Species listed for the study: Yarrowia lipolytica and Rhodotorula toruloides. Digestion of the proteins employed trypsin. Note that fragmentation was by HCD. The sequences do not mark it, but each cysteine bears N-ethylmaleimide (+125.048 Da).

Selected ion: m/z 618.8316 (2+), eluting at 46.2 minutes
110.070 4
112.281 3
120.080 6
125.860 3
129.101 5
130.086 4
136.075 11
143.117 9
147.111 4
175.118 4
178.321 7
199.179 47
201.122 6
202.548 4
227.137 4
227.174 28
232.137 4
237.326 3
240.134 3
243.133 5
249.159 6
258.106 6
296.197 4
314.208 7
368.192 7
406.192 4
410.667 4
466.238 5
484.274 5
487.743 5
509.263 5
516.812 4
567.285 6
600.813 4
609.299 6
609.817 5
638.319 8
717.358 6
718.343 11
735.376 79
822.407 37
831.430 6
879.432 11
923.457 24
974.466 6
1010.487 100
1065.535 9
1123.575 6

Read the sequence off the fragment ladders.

The precursor, m/z 618.8316 with charge state 2+, has neutral mass 1235.649 Da.

y ions: C-terminus first, starting mass water plus a proton (19.018):
y1 175.118: +156.100 = R
y 466.238: +291.120 = a gap (could be Q + Y, in either order)
y 567.285: +101.047 = T
y 638.319: +71.034 = A
y 735.376: +97.057 = P
y 822.407: +87.031 = S
y 923.457: +101.050 = T
y 1010.487: +87.030 = S
y 1123.575: +113.088 = L/I
Subtracting the last y ion from MH+: 113.08 = L/I

The b ladder begins at 1.007 (a proton) and is read from the N-terminus:
b2 227.174: +226.167 = tentatively L/I + L/I
b3 314.208: +87.034 = S

These singly charged ions give only part of the sequence: LLSTSPAT[291.120 Da]R. L stands for leucine or isoleucine, which have the same mass.

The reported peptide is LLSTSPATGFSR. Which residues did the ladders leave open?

291.120 = GFS (calculated 291.122)
Calculated mass 1235.651 Da; observed 1235.649 Da.

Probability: 99%
Fragment matches:
120.08 → immonium F
175.12 → y1
199.18 → a2
201.12 → int(LS)
227.17 → b2
296.20 → b3-H2O
314.21 → b3
368.19 → y7++
466.24 → y4
484.27 → b5-H2O
567.29 → y5
609.82 → parent-H2O++
638.32 → y6
717.36 → y7-H2O
718.34 → y7-NH3
735.38 → y7
822.41 → y8
923.46 → y9
1010.49 → y10
1123.58 → y11